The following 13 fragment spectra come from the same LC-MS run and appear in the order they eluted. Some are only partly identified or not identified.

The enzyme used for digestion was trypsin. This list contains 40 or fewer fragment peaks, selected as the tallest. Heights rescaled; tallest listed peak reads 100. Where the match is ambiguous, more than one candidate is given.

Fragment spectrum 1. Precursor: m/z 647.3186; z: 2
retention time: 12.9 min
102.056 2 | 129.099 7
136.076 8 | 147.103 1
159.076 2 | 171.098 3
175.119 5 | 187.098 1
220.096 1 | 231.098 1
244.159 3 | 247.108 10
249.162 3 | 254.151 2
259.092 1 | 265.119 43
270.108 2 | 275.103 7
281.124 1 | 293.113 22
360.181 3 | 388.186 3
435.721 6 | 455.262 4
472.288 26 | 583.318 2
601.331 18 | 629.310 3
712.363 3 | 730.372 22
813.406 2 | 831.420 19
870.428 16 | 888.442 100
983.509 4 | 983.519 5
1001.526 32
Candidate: EYIGTEEPTVR [0.99]
Calculated monoisotopic mass: 1292.6248 Da
Assignments: 888.44 (y8+); 265.12 (a2+); 1001.53 (y9+); 472.29 (y4+); 293.11 (b2+); 730.37 (y6+); 831.42 (y7+); 601.33 (y5+); 870.43 (y8-H2O+); 136.08 (immonium Y); 275.10 (b2-H2O+); 435.72 (y8-H2O++); 983.52 (y9-H2O+); 175.12 (y1+); 455.26 (y4-NH3+); 388.19 (b3-H2O+); 712.36 (y6-H2O+); 583.32 (y5-H2O+); 813.41 (y7-H2O+); 159.08 (int(GT)); 102.06 (a1+); 259.09 (int(EE)); 231.10 (int(TE))

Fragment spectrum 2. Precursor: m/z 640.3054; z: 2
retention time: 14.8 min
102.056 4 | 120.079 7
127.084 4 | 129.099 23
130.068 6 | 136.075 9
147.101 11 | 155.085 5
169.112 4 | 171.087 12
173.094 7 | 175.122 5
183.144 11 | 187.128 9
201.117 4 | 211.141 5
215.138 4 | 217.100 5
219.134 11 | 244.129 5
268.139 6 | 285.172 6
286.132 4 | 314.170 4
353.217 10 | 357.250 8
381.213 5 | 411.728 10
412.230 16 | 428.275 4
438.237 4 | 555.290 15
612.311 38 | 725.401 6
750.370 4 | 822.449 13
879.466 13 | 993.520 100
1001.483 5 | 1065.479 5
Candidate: LTDAEVDEM[Oxidation]LK [0.60]
Assignments: 1065.48 (y9+); 1001.48 (y9-CH4SO+); 102.06 (immonium E); 215.14 (b2+); 750.37 (y6+)

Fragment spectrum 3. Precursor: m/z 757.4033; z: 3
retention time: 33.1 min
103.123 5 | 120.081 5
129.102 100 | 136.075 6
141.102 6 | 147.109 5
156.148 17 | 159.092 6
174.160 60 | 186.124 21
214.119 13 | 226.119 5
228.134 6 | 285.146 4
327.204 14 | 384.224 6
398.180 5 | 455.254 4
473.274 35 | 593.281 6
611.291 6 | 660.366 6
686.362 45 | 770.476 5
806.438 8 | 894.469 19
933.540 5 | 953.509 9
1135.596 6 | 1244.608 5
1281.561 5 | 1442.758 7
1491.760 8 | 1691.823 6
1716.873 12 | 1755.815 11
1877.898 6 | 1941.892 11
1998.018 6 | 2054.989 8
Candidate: VGVQVAPQHNTSVFYGIPQTK [0.90]
Calculated monoisotopic mass: 2269.1855 Da
Assignments: 129.10 (a2+); 473.27 (y4+); 327.20 (int(VQV)); 1716.87 (y15+); 953.51 (y8+); 1491.76 (y13+); 806.44 (y7+); 228.13 (y4-H2O++); 1135.60 (prec++); 384.22 (b4+); 1998.02 (y18-NH3+); 136.08 (immonium Y); 226.12 (int(PQ)); 120.08 (immonium F)

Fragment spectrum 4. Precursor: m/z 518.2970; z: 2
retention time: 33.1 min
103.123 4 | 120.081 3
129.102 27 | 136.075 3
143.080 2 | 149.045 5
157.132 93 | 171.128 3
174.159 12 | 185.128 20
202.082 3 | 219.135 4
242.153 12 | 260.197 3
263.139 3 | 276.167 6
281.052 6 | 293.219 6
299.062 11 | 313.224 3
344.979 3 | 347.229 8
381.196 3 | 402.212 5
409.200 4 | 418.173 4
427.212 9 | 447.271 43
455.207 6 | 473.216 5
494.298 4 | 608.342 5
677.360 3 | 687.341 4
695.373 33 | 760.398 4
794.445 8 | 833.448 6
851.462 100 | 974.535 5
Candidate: AIGVSNFSIK [0.99]
Calculated monoisotopic mass: 1034.5760 Da
Assignments: 851.46 (y8+); 157.13 (a2+); 695.37 (y6+); 129.10 (y1-H2O+); 185.13 (b2+); 242.15 (b3+); 347.23 (y3+); 794.45 (y7+); 833.45 (y8-H2O+); 608.34 (y5+); 494.30 (y4+); 120.08 (immonium F); 202.08 (int(SN)); 260.20 (y2+); 677.36 (y6-H2O+)

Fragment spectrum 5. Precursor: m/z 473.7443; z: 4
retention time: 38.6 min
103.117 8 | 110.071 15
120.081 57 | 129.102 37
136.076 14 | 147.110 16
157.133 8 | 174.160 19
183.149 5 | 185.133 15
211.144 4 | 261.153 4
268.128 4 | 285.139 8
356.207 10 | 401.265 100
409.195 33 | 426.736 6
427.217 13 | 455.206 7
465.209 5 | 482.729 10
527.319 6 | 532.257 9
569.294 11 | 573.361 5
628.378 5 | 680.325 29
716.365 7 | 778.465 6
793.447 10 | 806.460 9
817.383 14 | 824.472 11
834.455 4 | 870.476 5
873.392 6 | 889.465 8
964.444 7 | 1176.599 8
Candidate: DDKPLFLVFHGGSGSSTK [0.90]
Calculated monoisotopic mass: 1890.9476 Da
Assignments: 120.08 (immonium F); 129.10 (y1-H2O+); 409.20 (y9++); 680.33 (y8+); 147.11 (y1+); 110.07 (immonium H); 817.38 (y9+); 569.29 (b5+); 482.73 (y10++); 532.26 (y11++); 1176.60 (y12+); 716.37 (b6+); 964.44 (y10+)

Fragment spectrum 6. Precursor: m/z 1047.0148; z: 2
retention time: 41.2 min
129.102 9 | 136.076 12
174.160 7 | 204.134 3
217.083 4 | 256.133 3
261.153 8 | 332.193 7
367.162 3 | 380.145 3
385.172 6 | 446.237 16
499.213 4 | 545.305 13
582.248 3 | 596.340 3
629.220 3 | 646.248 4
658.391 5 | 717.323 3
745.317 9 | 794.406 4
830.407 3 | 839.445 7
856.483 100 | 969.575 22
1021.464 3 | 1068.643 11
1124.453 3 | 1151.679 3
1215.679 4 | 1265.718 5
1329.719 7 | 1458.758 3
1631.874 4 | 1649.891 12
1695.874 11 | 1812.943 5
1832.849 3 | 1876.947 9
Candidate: TDYPGTENM[Oxidation]VIPTIVNAGGK [0.99]
Calculated monoisotopic mass: 2092.0147 Da
Assignments: 856.48 (y9+); 969.58 (y10+); 446.24 (y5+); 545.31 (y6+); 1649.89 (y17-CH4SO+); 136.08 (immonium Y); 1695.87 (y17-H2O+); 1068.64 (y11+); 129.10 (y1-H2O+); 1876.95 (y18+); 261.15 (y3+); 332.19 (y4+); 1329.72 (y13+); 385.17 (int(PGTE)); 658.39 (y7+); 1812.94 (y18-CH4SO+); 1265.72 (y13-CH4SO+); 1215.68 (y12+); 217.08 (b2+); 646.25 (int(PGTENM[Oxidation])); 499.21 (int(PGTEN)); 1832.85 (b17+); 1151.68 (y12-CH4SO+); 204.13 (y2+); 1124.45 (b10+); 380.15 (b3+); 1458.76 (y14+); 596.34 (int(PTIVNA))

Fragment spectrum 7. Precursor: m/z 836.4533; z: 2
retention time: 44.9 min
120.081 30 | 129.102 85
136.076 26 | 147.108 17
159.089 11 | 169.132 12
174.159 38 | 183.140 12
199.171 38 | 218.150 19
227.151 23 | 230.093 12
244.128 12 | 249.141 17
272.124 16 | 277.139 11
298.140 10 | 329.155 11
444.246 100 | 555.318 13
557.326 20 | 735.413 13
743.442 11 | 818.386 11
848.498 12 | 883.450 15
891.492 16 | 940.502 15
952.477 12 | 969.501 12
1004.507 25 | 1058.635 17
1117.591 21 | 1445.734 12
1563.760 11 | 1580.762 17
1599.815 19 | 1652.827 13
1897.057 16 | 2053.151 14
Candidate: LLGGDVINM[Oxidation]SVIPEAK [0.90]
Calculated monoisotopic mass: 1670.8913 Da
Assignments: 444.25 (y4+); 129.10 (y1-H2O+); 1004.51 (y9+); 1117.59 (y10+); 557.33 (y5+); 218.15 (y2+); 272.12 (int(GDV)); 555.32 (b6+); 1445.73 (y14+); 743.44 (y7+); 298.14 (int(PEA))

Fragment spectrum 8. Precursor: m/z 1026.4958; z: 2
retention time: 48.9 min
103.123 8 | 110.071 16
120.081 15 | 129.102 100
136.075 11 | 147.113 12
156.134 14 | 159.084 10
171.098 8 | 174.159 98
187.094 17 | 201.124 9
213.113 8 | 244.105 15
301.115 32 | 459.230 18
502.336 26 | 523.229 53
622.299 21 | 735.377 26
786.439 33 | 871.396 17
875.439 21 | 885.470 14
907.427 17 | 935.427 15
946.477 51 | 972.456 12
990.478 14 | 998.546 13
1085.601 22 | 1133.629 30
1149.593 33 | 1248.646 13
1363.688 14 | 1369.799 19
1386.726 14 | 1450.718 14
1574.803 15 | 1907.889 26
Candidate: DANLSTSDVSDVILVGGM[Oxidation]SR [0.90]
Calculated monoisotopic mass: 2050.9841 Da
Assignments: 523.23 (y5+); 1149.59 (y11+); 301.12 (b3+); 735.38 (y7+); 1085.60 (y11-CH4SO+); 622.30 (y6+); 459.23 (y5-CH4SO+); 1574.80 (y16-CH4SO+); 1450.72 (y14+); 1386.73 (y14-CH4SO+); 1363.69 (y13+)

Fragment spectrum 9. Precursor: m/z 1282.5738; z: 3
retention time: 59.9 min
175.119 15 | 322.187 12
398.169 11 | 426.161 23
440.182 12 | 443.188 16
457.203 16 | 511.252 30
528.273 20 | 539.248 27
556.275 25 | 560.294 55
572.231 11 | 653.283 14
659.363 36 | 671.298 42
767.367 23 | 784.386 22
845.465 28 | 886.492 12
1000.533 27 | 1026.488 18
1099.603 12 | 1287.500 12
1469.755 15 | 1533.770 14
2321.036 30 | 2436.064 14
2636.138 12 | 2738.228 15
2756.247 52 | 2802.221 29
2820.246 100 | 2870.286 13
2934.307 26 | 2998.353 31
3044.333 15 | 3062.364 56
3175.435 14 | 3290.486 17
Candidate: VGGDNIDIGANPSAEDGDEELEDGTEM[Oxidation]VNNIVHTFR [0.90]
Calculated monoisotopic mass: 3844.6970 Da
Assignments: 2820.25 (y25+); 3062.36 (y28+); 560.29 (y4+); 2756.25 (y25-CH4SO+); 671.30 (b7+); 659.36 (y5+); 2998.35 (y28-CH4SO+); 2321.04 (y20+); 2802.22 (y25-H2O+); 1000.53 (y8+); 539.25 (b6-NH3+); 2934.31 (y26+); 556.28 (b6+); 426.16 (b5-NH3+); 784.39 (b8+); 1026.49 (b11+); 3290.49 (y30+); 443.19 (b5+); 1469.76 (y13-CH4SO+); 175.12 (y1+); 3044.33 (y28-H2O+); 653.28 (b7-H2O+); 3175.44 (y29+); 1533.77 (y13+); 2436.06 (y21+); 2870.29 (y26-CH4SO+); 886.49 (y7+); 2636.14 (y23+); 322.19 (y2+); 1099.60 (y9+)

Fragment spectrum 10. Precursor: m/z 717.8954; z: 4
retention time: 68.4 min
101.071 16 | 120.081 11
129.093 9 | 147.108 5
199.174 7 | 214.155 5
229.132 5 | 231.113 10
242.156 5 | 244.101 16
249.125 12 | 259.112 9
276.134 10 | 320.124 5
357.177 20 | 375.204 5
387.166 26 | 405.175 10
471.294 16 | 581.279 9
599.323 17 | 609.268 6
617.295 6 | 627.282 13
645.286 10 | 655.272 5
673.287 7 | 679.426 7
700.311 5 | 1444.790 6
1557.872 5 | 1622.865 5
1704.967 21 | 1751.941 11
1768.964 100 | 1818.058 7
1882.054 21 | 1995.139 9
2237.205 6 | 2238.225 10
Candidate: EFQIIDQLLPNLKDEVM[Oxidation]NIKPVQK [0.90]
Calculated monoisotopic mass: 2867.5467 Da
Assignments: 1768.96 (y15+); 387.17 (b3-H2O+); 1882.05 (y16+); 1704.97 (y15-CH4SO+); 357.18 (int(IDQ)); 471.29 (y4+); 101.07 (immonium Q); 249.13 (a2+); 1751.94 (y15-NH3+); 120.08 (immonium F); 405.18 (b3+); 2238.23 (y19+); 276.13 (int(FQ)); 259.11 (b2-H2O+); 1995.14 (y17+); 1818.06 (y16-CH4SO+); 1444.79 (y12+); 1557.87 (y13+)

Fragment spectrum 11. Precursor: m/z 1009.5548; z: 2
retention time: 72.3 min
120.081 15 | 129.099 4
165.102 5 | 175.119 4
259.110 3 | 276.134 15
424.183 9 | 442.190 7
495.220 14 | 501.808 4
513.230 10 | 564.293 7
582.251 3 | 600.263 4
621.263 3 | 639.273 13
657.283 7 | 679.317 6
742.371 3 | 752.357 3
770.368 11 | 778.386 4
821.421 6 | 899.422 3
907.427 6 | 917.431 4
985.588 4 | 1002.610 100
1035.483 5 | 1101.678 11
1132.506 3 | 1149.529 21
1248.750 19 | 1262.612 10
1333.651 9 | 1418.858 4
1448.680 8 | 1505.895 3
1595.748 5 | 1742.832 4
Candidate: [Gln->pyro-Glu]-QTGATASGIFVPPPIAAPAIR [0.90]
Calculated monoisotopic mass: 2017.0997 Da
Assignments: 1002.61 (y10+); 1248.75 (y12+); 120.08 (immonium F); 495.22 (b6-H2O+); 639.27 (b8-H2O+); 1101.68 (y11+); 770.37 (b9+); 513.23 (b6+); 424.18 (b5-H2O+); 442.19 (b5+); 657.28 (b8+); 600.26 (b7+); 501.81 (y10++); 917.43 (b10+); 1418.86 (y14+); 175.12 (y1+); 985.59 (y10-NH3+); 582.25 (b7-H2O+); 1505.90 (y15+); 742.37 (a9+); 752.36 (b9-H2O+); 899.42 (b10-H2O+)

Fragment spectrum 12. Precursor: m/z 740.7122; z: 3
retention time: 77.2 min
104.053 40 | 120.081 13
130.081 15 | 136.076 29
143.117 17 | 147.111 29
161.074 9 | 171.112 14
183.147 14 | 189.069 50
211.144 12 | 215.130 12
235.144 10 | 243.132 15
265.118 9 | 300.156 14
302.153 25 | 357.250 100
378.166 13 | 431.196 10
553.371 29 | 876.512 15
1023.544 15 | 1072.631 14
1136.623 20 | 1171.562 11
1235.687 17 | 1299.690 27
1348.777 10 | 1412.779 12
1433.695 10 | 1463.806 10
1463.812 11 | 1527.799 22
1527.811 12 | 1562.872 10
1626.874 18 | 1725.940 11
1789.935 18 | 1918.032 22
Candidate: MGLEYVDLYLM[Oxidation]HWPVPLK [0.99]
Calculated monoisotopic mass: 2219.1159 Da
Assignments: 357.25 (y3+); 189.07 (b2+); 104.05 (immonium M); 147.11 (y1+); 136.08 (immonium Y); 553.37 (y5+); 1299.69 (y10+); 302.15 (b3+); 1527.80 (y12+); 1136.62 (y9+); 1789.94 (y14+); 1626.87 (y13+); 143.12 (int(GL-CO)); 1235.69 (y10-CH4SO+); 876.51 (y7+); 243.13 (int(LE)); 1023.54 (y8+); 171.11 (int(GL)); 1072.63 (y9-CH4SO+); 300.16 (int(GLE)); 378.17 (int(YVD)); 211.14 (int(PL)); 1412.78 (y11+); 1725.94 (y14-CH4SO+); 431.20 (b4+); 1463.81 (y12-CH4SO+); 1348.78 (y11-CH4SO+); 1562.87 (y13-CH4SO+); 161.07 (a2+)

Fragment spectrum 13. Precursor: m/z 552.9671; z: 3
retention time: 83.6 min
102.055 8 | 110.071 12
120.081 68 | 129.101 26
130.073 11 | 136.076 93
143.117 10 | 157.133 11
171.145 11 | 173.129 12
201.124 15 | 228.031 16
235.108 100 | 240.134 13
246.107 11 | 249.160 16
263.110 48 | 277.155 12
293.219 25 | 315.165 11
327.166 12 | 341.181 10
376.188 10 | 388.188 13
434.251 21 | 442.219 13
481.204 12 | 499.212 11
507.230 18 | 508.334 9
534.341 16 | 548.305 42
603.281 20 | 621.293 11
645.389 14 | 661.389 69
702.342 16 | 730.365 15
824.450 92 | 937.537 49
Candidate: DFLSGTVLYLNSLSK [0.90]
Calculated monoisotopic mass: 1655.8770 Da
Assignments: 235.11 (a2+); 136.08 (immonium Y); 824.45 (y7+); 661.39 (y6+); 120.08 (immonium F); 937.54 (y8+); 548.31 (y5+); 129.10 (y1-H2O+); 603.28 (b6-H2O+); 249.16 (int(LY-CO)); 702.34 (b7-H2O+); 201.12 (int(LS)); 277.16 (int(LY)); 173.13 (int(LS-CO)); 315.17 (int(LNS)); 621.29 (b6+); 246.11 (int(SGT)); 376.19 (b3+)